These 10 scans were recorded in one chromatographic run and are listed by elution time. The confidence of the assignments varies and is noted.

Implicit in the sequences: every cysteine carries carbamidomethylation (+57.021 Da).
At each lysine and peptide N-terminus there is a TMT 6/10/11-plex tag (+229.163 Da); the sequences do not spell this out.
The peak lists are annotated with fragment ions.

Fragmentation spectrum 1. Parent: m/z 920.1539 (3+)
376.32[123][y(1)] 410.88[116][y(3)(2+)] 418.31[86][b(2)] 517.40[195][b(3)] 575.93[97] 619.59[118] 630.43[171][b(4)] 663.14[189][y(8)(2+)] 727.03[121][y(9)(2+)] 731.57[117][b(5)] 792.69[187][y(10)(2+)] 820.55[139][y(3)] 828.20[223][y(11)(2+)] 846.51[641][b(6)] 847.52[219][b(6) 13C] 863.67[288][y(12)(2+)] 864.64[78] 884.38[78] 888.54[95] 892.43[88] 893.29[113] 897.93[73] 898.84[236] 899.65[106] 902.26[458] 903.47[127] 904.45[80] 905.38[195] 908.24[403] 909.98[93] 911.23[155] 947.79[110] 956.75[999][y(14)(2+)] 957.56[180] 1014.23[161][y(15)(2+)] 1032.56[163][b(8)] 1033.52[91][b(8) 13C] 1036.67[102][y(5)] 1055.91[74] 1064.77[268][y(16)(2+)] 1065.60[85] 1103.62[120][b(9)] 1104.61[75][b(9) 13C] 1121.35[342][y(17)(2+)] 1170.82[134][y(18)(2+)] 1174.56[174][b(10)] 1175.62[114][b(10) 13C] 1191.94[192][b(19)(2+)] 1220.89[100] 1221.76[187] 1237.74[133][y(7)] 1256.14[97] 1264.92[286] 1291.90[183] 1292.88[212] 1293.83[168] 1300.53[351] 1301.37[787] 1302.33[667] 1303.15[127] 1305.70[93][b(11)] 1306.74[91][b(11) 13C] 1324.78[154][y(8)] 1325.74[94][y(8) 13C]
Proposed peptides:
1. STVLTN[+0.9840]GEAAMQSSNSESKK isolated at M+1 - 90%
Formula: C106[13C]12H200N27[15N]3O42S

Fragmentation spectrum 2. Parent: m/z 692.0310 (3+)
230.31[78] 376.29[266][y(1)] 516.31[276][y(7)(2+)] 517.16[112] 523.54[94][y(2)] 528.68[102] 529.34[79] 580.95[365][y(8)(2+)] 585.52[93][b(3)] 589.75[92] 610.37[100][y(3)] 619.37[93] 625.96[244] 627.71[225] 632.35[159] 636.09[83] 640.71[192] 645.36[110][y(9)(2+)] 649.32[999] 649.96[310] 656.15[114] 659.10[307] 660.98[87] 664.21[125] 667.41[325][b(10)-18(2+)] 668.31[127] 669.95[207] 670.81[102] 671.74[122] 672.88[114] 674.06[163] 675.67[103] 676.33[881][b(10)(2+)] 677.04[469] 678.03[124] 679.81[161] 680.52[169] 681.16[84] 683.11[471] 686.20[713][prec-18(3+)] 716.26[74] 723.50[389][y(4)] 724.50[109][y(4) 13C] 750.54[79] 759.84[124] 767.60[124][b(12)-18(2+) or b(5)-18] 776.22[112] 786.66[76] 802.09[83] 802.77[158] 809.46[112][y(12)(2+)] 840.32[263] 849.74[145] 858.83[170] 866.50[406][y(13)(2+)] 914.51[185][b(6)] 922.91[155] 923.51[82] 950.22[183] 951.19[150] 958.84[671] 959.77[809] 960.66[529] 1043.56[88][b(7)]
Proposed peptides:
1. INQLSEENGDLSFK, carrying a sodium ion in place of a proton (+21.982 Da) at an undetermined site - 90%

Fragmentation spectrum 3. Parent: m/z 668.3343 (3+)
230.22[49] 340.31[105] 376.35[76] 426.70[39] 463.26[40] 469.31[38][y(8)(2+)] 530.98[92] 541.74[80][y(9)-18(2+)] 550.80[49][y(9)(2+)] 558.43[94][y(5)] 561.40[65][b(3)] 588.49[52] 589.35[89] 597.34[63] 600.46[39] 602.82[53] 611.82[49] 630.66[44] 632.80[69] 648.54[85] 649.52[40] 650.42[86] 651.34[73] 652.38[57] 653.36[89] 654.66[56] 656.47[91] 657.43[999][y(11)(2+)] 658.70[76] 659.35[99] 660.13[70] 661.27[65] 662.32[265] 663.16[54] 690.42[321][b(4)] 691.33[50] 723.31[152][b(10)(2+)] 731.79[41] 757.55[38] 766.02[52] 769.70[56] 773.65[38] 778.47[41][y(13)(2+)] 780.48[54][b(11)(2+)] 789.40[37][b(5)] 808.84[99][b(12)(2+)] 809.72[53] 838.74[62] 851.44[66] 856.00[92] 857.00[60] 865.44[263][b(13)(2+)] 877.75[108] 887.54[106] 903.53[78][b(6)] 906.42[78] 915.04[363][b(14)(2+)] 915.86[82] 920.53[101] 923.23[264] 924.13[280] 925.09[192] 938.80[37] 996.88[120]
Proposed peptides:
1. SMLEVNYPMENGIVR with a sodium ion in place of a proton (+21.982 Da) (unlocalised) - 90%

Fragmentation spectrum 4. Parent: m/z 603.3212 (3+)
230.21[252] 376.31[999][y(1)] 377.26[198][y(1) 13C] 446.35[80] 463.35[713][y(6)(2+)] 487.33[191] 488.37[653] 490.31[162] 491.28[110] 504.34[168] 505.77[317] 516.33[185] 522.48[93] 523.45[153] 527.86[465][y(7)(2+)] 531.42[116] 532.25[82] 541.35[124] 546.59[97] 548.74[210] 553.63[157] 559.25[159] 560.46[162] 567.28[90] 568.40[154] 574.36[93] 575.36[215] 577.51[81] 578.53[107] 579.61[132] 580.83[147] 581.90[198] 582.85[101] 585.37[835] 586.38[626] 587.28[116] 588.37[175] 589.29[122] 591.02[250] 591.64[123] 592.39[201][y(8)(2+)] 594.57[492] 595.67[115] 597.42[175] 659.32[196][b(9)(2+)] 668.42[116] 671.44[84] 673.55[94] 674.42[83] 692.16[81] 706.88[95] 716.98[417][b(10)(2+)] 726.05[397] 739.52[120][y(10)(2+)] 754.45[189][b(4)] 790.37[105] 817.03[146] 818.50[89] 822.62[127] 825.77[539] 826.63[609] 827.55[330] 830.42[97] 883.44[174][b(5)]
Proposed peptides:
1. TFFEELAVEDK with a sodium ion in place of a proton (+21.982 Da); the site is not settled - 60%

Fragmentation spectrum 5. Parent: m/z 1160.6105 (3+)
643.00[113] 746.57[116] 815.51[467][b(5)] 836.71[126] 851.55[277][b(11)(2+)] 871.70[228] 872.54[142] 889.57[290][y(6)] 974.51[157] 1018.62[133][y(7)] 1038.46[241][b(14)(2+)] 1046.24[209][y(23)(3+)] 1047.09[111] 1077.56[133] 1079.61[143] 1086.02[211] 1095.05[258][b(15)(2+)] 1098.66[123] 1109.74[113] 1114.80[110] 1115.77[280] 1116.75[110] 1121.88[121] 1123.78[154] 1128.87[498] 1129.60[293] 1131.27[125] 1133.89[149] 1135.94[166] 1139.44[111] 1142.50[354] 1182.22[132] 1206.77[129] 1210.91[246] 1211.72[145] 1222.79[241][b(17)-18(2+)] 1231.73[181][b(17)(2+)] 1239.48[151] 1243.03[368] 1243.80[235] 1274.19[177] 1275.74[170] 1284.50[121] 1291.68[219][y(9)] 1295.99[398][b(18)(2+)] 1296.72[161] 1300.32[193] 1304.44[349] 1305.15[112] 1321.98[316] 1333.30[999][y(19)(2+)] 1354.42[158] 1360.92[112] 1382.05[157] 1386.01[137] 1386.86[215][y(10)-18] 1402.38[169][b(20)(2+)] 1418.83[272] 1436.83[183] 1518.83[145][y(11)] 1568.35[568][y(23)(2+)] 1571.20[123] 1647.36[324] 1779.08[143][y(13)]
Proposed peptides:
1. N[+0.9840]NQLDPTSKEDFLNICIEPDTISK - 40%
2. NN[+0.9840]QLDPTSKEDFLNICIEPDTISK - 35%
3. NNQ[+0.9840]LDPTSKEDFLNICIEPDTISK - 10%
The doubt is over which residue is modified.

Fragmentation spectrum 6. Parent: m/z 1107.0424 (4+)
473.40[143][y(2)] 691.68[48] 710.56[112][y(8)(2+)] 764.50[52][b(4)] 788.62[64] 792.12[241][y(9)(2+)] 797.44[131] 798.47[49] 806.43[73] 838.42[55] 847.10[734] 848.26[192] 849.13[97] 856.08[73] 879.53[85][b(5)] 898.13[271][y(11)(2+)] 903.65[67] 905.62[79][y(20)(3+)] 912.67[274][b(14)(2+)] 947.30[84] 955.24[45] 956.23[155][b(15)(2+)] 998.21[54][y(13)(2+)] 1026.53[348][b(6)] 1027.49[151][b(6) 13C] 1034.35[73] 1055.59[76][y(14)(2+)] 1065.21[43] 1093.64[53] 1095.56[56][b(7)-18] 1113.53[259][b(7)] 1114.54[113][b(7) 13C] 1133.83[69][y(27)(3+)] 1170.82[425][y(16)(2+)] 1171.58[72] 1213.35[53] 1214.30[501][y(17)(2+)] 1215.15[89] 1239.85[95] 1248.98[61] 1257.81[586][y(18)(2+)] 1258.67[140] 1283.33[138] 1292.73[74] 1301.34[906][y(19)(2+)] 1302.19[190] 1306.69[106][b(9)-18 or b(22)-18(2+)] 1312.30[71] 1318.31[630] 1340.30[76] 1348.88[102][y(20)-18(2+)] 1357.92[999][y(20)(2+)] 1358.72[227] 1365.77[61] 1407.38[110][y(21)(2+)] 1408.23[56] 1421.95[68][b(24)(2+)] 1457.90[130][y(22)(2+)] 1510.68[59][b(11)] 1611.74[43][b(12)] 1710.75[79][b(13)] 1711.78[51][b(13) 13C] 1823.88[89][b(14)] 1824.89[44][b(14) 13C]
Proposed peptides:
1. INCFDFSPNGETVISSSDDDSIVLYDCQEGKPK isolated at M+1 - 90%
Formula: C183[13C]12H302N43[15N]3O66S2

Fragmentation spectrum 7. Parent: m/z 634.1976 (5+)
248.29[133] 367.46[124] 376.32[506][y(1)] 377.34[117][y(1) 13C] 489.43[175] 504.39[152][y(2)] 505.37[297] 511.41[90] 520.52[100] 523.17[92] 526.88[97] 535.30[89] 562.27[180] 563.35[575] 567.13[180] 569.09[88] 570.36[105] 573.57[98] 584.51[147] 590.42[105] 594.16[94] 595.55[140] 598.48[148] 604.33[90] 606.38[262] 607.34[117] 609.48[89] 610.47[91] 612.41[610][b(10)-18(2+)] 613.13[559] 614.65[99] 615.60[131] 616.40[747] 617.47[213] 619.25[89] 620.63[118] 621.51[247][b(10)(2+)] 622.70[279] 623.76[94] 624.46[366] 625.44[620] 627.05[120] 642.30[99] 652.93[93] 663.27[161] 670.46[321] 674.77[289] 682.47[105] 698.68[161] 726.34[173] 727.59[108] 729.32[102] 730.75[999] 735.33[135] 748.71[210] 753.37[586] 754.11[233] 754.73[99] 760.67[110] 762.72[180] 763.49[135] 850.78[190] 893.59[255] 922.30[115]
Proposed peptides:
1. SLPVQGLSETVGILHKVKSQK isolated at M+2 - 55%

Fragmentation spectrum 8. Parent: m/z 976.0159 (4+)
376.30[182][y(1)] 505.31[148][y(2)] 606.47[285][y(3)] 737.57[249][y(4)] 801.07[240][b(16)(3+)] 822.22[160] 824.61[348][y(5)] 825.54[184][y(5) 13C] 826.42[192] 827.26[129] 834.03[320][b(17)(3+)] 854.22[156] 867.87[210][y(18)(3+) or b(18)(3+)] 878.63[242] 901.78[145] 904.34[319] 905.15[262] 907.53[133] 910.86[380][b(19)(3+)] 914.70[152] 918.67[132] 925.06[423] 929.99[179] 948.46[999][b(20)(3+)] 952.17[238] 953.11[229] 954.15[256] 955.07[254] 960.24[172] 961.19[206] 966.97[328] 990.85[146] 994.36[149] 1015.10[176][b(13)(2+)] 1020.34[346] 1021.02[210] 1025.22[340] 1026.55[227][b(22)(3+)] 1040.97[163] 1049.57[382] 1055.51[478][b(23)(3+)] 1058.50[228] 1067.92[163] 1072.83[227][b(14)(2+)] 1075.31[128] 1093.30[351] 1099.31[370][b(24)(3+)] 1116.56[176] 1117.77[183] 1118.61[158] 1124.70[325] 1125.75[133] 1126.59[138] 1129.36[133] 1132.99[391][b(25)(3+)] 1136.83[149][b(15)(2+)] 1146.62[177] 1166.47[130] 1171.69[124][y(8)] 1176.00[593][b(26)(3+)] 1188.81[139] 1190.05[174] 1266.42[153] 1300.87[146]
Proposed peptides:
1. RDVETLQQTIEEKDQQVTEISFSMTEK isolated at M+1 - 75%

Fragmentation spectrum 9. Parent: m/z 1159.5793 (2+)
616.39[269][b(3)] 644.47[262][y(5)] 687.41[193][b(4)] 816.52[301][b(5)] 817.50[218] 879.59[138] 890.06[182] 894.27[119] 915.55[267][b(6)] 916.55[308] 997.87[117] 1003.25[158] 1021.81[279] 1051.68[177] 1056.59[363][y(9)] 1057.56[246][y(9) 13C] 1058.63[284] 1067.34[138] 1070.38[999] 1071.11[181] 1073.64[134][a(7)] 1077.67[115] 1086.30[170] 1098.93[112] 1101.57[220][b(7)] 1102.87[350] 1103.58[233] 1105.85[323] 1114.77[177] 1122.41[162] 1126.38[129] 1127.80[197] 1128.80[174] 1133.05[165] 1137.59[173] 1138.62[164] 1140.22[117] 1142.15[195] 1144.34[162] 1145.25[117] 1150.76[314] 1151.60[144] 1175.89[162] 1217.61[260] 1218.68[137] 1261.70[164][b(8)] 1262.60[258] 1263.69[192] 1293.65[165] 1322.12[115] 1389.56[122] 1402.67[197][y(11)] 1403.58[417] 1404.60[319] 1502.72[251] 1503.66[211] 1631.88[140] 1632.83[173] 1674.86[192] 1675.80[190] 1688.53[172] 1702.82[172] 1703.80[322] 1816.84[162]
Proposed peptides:
1. CLIAEVWCPEADLQDLR isolated at M+1 - 75%
2. CLIAEVWCPEADLQ[+0.9840]DLR - 5%
The 1 Da shift has two readings: isotope or deamidation.

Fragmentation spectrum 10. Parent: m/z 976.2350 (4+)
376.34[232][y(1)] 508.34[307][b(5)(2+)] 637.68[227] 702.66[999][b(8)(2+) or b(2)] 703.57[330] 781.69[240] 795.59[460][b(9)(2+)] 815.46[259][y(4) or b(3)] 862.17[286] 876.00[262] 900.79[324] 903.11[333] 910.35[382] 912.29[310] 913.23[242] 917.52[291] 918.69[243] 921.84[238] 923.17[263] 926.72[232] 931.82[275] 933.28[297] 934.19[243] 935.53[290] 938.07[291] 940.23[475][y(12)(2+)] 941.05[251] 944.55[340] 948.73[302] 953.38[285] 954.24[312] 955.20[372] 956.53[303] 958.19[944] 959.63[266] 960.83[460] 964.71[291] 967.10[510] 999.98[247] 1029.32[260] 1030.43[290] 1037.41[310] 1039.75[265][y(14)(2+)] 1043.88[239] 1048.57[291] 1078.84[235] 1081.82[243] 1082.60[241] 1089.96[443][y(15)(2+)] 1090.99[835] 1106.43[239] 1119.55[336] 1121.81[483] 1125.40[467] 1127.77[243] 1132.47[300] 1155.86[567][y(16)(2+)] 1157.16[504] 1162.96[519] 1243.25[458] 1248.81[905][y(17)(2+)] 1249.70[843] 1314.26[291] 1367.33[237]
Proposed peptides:
1. KDLAEMQEWMTQAEEEYLERDFEYK isolated at M+3 - 98%
Formula: C165[13C]12H267N36[15N]3O55S2

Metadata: The sample material stems from Homo sapiens. The protease used was trypsin. Mass spectrometer: Orbitrap Fusion Lumos. Fragmentation method: CID. MS2 resolution: low (0.5 m/z tolerance).